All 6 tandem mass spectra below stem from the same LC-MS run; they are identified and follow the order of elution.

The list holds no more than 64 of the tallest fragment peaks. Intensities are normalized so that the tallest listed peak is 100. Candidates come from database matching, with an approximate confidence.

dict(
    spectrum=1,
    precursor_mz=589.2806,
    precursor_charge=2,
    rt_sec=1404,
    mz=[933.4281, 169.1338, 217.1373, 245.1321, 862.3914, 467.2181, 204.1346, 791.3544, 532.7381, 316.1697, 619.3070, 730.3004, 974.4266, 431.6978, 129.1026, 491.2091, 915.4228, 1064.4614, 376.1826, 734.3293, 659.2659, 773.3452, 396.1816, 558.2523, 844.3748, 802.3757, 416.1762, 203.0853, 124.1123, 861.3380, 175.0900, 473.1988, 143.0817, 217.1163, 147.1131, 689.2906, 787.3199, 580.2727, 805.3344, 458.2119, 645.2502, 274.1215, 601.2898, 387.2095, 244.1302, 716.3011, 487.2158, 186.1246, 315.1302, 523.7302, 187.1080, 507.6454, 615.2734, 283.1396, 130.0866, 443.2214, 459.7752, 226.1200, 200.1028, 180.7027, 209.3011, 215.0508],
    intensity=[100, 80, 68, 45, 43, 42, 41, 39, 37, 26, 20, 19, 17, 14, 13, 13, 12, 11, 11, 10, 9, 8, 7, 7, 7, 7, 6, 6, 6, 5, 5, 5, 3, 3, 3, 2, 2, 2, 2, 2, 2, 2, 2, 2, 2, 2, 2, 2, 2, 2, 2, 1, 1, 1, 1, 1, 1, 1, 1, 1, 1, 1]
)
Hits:
  LMAAGDKDGDGK (99%)
Interpreted peaks: y_1-H2O (129.10); y_1-NH3 (130.09); int. AA (143.08); y_1 (147.11); int. MA-CO (175.09); y_2-H2O (186.12); y_2-NH3 (187.11); int. AAG (200.10); int. MA (203.09); y_2 (204.13); a_2 (217.14); int. DK (244.13); b_2 (245.13); int. MAA (274.12); int. AAGD (315.13); b_3 (316.17); y_4 (376.18); b_4 (387.21); y_8 2+ (396.18); int. GDKD (416.18); y_9 2+ (431.70); y_10-H2O 2+ (458.21); y_10 2+ (467.22); y_5-H2O (473.20); y_5 (491.21); y_11-H2O 2+ (523.73); y_11 2+ (532.74); prec-H2O 2+ (580.27); y_6-H2O (601.29); y_6 (619.31); y_7 (734.33); y_8-H2O (773.35); y_8 (791.35); b_8 (802.38); y_9-H2O (844.37); y_9 (862.39); y_10-H2O (915.42); y_10 (933.43); b_10 (974.43); y_11 (1064.46)

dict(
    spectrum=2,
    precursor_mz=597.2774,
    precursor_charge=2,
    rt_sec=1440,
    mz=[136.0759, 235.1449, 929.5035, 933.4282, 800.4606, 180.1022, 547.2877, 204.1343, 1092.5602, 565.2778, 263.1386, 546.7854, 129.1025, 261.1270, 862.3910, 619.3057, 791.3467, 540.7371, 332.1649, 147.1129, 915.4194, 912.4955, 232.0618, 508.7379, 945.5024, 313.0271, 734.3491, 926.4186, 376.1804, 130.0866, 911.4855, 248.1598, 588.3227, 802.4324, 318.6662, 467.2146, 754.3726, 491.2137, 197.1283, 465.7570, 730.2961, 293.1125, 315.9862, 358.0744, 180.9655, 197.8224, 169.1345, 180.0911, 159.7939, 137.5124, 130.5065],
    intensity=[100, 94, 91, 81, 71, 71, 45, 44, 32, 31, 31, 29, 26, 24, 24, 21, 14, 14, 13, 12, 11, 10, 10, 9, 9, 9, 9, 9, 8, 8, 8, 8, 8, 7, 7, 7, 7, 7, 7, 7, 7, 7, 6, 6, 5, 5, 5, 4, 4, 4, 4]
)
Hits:
  LM(+15.99)AAGDKDGDGK (99%)
Interpreted peaks: y_1-H2O (129.10); y_1-NH3 (130.09); y_1 (147.11); b_2-CH4SO (197.13); y_2 (204.13); b_2 (261.13); b_3 (332.16); y_4 (376.18); y_10 2+ (467.21); y_5 (491.21); y_11-CH4SO 2+ (508.74); y_11 2+ (540.74); prec-CH4SO 2+ (565.28); y_6 (619.31); b_8-CH4SO (754.37); y_8 (791.35); y_9 (862.39); y_10-H2O (915.42); b_10-CH4SO (926.42); y_10 (933.43)

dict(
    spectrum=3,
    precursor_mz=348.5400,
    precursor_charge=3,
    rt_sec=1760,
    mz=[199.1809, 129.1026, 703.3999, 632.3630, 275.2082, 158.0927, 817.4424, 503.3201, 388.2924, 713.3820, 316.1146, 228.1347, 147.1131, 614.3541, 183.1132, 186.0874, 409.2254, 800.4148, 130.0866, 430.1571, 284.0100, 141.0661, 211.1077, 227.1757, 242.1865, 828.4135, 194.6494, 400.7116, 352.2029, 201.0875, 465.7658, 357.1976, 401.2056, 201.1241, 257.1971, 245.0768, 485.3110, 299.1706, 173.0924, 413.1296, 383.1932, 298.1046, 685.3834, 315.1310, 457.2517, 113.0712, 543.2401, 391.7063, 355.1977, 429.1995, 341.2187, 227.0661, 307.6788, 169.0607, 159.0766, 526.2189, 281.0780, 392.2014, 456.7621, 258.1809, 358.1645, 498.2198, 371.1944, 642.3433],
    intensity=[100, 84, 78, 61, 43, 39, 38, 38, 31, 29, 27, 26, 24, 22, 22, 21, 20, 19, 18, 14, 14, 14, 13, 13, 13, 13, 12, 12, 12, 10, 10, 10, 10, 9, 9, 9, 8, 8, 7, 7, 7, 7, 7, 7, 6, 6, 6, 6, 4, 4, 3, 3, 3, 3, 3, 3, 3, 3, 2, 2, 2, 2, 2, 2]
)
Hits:
  LLNAEDIKK (90%)
Interpreted peaks: y_1-H2O (129.10); y_1-NH3 (130.09); y_1 (147.11); int. NA-CO (158.09); int. AE-CO (173.09); int. NA (186.09); y_3 2+ (194.65); a_2 (199.18); int. AE (201.09); int. ED-H2O (227.07); b_2 (227.18); int. LN (228.13); int. IK (242.19); int. ED (245.08); y_2-H2O (257.20); y_2-NH3 (258.18); y_2 (275.21); int. AED-H2O (298.10); int. LNA (299.17); y_5-H2O 2+ (307.68); int. NAE (315.13); int. AED (316.11); b_3 (341.22); y_6 2+ (352.20); int. EDI (358.16); y_3 (388.29); y_7-NH3 2+ (400.71); y_7 2+ (409.23); int. AEDI (429.20); int. NAED (430.16); y_8-H2O 2+ (456.76); y_8-NH3 2+ (457.25); y_8 2+ (465.77); y_4-H2O (485.31); y_4 (503.32); y_5-H2O (614.35); y_5 (632.36); y_6-H2O (685.38); y_6 (703.40); y_7-NH3 (800.41); y_7 (817.44)

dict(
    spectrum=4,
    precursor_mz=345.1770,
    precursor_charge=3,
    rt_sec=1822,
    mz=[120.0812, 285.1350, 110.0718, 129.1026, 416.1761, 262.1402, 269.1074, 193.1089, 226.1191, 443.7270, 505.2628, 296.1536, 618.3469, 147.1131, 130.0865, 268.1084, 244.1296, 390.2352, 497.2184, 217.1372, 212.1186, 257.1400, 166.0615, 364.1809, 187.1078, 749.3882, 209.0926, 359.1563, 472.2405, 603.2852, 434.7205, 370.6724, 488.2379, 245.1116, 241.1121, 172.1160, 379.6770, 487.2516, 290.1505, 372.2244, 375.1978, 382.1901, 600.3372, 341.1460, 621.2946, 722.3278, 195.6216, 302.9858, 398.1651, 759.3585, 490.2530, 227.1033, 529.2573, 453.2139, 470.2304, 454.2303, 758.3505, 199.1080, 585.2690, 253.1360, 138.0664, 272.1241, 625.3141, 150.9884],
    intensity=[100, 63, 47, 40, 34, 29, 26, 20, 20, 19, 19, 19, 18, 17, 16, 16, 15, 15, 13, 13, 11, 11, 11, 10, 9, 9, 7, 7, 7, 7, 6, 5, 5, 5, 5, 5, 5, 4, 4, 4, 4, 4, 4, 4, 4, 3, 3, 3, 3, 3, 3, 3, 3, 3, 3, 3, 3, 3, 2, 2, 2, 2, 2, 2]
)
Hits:
  FHMLDKDK (99%)
Interpreted peaks: immonium H (110.07); immonium F (120.08); y_1-H2O (129.10); y_1-NH3 (130.09); y_1 (147.11); y_3-NH3 2+ (187.11); y_3 2+ (195.62); int. HM-CO (241.11); y_2-H2O (244.13); y_2-NH3 (245.11); y_4 2+ (253.14); a_2 (257.14); y_2 (262.14); int. HM (269.11); b_2 (285.14); y_7 3+ (296.15); int. DKD (359.16); y_3-H2O (372.22); y_6 2+ (375.20); int. HML (382.19); y_3 (390.24); b_3-H2O (398.17); b_3 (416.18); y_7-H2O 2+ (434.72); y_7 2+ (443.73); int. LDKD (472.24); y_4-H2O (487.25); y_4-NH3 (488.24); int. HMLD (497.22); y_4 (505.26); b_4 (529.26); y_5-H2O (600.34); y_5 (618.35); y_6 (749.39)

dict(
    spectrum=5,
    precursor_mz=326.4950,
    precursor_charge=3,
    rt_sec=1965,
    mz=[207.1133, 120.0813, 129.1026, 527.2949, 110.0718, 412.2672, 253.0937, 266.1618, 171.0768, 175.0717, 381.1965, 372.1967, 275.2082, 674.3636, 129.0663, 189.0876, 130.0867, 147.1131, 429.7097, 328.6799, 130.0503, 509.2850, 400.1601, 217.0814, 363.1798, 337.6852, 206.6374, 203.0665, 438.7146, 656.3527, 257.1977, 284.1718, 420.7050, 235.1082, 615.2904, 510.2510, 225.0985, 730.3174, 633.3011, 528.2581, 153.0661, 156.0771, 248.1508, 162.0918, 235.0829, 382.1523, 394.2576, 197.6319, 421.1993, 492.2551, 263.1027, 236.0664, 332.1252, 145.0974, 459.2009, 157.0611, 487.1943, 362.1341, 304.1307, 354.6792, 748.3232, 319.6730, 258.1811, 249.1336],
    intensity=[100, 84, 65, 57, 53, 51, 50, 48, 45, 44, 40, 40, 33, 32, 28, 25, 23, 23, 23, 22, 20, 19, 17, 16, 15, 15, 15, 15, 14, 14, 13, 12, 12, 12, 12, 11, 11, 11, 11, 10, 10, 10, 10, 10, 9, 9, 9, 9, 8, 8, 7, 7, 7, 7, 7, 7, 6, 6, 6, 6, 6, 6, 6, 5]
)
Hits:
  TDSFDHKK (99%)
Interpreted peaks: immonium H (110.07); immonium F (120.08); y_1-H2O (129.10); y_1-NH3 (130.09); y_1 (147.11); int. DS-CO (175.07); a_2 (189.09); int. DS (203.07); y_3 2+ (206.64); int. SF-CO (207.11); b_2 (217.08); int. DH-CO (225.10); int. SF (235.11); int. DH (253.09); y_2-H2O (257.20); y_2-NH3 (258.18); int. FD (263.10); int. HK (266.16); y_2 (275.21); y_5-H2O 2+ (328.68); y_5 2+ (337.69); y_6-H2O 2+ (372.20); y_3-H2O (394.26); int. FDH (400.16); y_3 (412.27); y_7-H2O 2+ (429.71); y_7 2+ (438.71); int. SFDH (487.19); y_4-H2O (509.29); y_4 (527.29); int. FDHK (528.26); y_5-H2O (656.35); y_5 (674.36)

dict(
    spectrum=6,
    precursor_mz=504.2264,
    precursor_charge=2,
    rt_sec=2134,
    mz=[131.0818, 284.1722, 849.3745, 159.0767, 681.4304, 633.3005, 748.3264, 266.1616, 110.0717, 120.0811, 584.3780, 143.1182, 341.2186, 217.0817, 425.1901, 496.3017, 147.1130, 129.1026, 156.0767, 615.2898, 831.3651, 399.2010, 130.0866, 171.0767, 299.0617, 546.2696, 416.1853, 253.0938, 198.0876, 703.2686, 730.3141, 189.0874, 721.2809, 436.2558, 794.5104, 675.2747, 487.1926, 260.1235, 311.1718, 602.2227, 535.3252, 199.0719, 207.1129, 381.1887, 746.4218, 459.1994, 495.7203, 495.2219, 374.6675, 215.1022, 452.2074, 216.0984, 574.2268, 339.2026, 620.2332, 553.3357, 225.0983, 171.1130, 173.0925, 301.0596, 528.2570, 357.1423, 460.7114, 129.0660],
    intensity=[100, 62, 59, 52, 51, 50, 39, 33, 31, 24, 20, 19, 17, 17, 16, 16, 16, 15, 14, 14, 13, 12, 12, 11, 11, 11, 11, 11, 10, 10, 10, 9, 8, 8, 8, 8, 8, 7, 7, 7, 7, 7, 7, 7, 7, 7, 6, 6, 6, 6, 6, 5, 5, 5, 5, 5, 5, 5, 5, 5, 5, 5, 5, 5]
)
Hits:
  SATDSFDHK (99%)
Interpreted peaks: immonium H (110.07); immonium F (120.08); y_1-H2O (129.10); y_1-NH3 (130.09); a_2 (131.08); y_1 (147.11); b_2 (159.08); int. AT (173.09); int. TD-CO (189.09); int. TD-H2O (199.07); int. TD (217.08); int. DH-CO (225.10); int. DH (253.09); b_3 (260.12); y_2-H2O (266.16); y_2 (284.17); b_4-H2O (357.14); y_6 2+ (374.67); y_3-H2O (381.19); y_3 (399.20); y_7-H2O 2+ (416.19); y_7 2+ (425.19); y_8 2+ (460.71); int. SFDH (487.19); prec-H2O 2+ (495.22); prec-H2O 2+ isotope (495.72); y_4-H2O (528.26); y_4 (546.27); y_5-H2O (615.29); y_5 (633.30); y_6-H2O (730.31); y_6 (748.33); y_7-H2O (831.37); y_7 (849.37)

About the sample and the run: Sample source (organism): Homo sapiens. The fragments were produced by HCD.